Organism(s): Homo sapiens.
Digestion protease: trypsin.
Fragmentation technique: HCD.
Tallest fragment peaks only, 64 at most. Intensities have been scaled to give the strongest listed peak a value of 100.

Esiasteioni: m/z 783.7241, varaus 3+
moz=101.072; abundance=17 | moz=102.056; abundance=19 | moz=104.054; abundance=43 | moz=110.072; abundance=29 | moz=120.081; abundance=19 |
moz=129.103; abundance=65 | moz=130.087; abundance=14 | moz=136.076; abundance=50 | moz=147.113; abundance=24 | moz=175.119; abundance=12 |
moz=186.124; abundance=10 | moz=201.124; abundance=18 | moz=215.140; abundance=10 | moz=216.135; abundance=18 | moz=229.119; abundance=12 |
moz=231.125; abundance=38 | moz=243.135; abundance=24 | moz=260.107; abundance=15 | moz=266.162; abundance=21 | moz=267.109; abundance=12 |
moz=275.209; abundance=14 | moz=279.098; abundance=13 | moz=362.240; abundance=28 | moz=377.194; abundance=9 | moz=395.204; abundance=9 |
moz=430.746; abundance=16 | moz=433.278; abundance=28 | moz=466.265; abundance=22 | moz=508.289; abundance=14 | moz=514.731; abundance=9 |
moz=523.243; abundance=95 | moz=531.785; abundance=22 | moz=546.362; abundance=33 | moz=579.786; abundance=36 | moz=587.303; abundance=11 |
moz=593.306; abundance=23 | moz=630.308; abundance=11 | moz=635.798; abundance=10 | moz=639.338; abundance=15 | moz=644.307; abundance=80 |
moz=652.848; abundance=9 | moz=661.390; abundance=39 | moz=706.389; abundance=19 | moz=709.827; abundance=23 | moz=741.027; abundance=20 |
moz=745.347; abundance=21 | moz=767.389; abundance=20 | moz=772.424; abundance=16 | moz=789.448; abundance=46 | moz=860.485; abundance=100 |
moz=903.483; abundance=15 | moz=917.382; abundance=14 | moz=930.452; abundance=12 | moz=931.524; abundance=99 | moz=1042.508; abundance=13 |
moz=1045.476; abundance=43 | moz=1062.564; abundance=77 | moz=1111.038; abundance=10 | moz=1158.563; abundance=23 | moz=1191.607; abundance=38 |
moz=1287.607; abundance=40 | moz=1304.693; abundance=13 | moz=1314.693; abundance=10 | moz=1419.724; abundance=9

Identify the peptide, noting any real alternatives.
KHELMQYDLEMAAQDLASKK
Est. probability: 99%

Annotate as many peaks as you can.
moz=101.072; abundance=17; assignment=Imm-Q | moz=102.056; abundance=19; assignment=Imm-E | moz=104.054; abundance=43; assignment=Imm-M | moz=110.072; abundance=29; assignment=Imm-H | moz=120.081; abundance=19; assignment=? |
moz=129.103; abundance=65; assignment=y1-H2O+ | moz=130.087; abundance=14; assignment=y1-NH3+ | moz=136.076; abundance=50; assignment=Imm-Y | moz=147.113; abundance=24; assignment=y1+ | moz=175.119; abundance=12; assignment=? |
moz=186.124; abundance=10; assignment=? | moz=201.124; abundance=18; assignment=int DL-CO | moz=215.140; abundance=10; assignment=int EL-CO | moz=216.135; abundance=18; assignment=int SK | moz=229.119; abundance=12; assignment=int DL |
moz=231.125; abundance=38; assignment=? | moz=243.135; abundance=24; assignment=int EL | moz=260.107; abundance=15; assignment=int MQ | moz=266.162; abundance=21; assignment=b2+ | moz=267.109; abundance=12; assignment=int HE |
moz=275.209; abundance=14; assignment=y2+ | moz=279.098; abundance=13; assignment=int YD | moz=362.240; abundance=28; assignment=y3+ | moz=377.194; abundance=9; assignment=b3-H2O+ | moz=395.204; abundance=9; assignment=b3+ |
moz=430.746; abundance=16; assignment=y8++ | moz=433.278; abundance=28; assignment=y4+ | moz=466.265; abundance=22; assignment=y9++ | moz=508.289; abundance=14; assignment=b4+ | moz=514.731; abundance=9; assignment=b8-NH3++ |
moz=523.243; abundance=95; assignment=b8++ | moz=531.785; abundance=22; assignment=y10++ | moz=546.362; abundance=33; assignment=y5+ | moz=579.786; abundance=36; assignment=b9++ | moz=587.303; abundance=11; assignment=y11-H2O++ |
moz=593.306; abundance=23; assignment=? | moz=630.308; abundance=11; assignment=? | moz=635.798; abundance=10; assignment=b10-NH3++ | moz=639.338; abundance=15; assignment=? | moz=644.307; abundance=80; assignment=b10++ |
moz=652.848; abundance=9; assignment=y12++ | moz=661.390; abundance=39; assignment=y6+ | moz=706.389; abundance=19; assignment=? | moz=709.827; abundance=23; assignment=b11++ | moz=741.027; abundance=20; assignment=y19+++ |
moz=745.347; abundance=21; assignment=b12++ | moz=767.389; abundance=20; assignment=b6+ | moz=772.424; abundance=16; assignment=y7-NH3+ | moz=789.448; abundance=46; assignment=y7+ | moz=860.485; abundance=100; assignment=y8+ |
moz=903.483; abundance=15; assignment=? | moz=917.382; abundance=14; assignment=? | moz=930.452; abundance=12; assignment=b7+ | moz=931.524; abundance=99; assignment=y9+ | moz=1042.508; abundance=13; assignment=y18++ |
moz=1045.476; abundance=43; assignment=b8+ | moz=1062.564; abundance=77; assignment=y10+ | moz=1111.038; abundance=10; assignment=y19++ | moz=1158.563; abundance=23; assignment=b9+ | moz=1191.607; abundance=38; assignment=y11+ |
moz=1287.607; abundance=40; assignment=b10+ | moz=1304.693; abundance=13; assignment=y12+ | moz=1314.693; abundance=10; assignment=? | moz=1419.724; abundance=9; assignment=y13+